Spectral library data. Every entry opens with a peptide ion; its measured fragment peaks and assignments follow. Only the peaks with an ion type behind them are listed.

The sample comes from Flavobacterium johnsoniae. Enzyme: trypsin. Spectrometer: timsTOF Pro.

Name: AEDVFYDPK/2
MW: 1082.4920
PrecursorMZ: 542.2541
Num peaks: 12
244.17 56 y2
245.08 5 ED internal
316.11 42 b3
359.19 4 y3
426.17 10 FYD internal
522.26 37 y4
525.23 9 DVFY internal
562.24 4 b5
669.32 74 y5
768.40 23 y6
883.42 100 y7
1012.47 5 y8
Confidence: almost certain, 99%

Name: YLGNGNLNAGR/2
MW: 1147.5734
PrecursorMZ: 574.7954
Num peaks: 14
249.16 11 a2
277.15 5 b2
303.18 3 y3
400.19 5 y4-NH3
417.22 11 y4
530.30 11 y5
565.79 4 parent-H2O^2
644.35 10 y6
701.37 34 y7
798.39 3 y8-NH3
815.41 21 y8
855.40 20 y9-NH3
872.43 100 y9
985.52 22 y10
Confidence: almost certain, 99%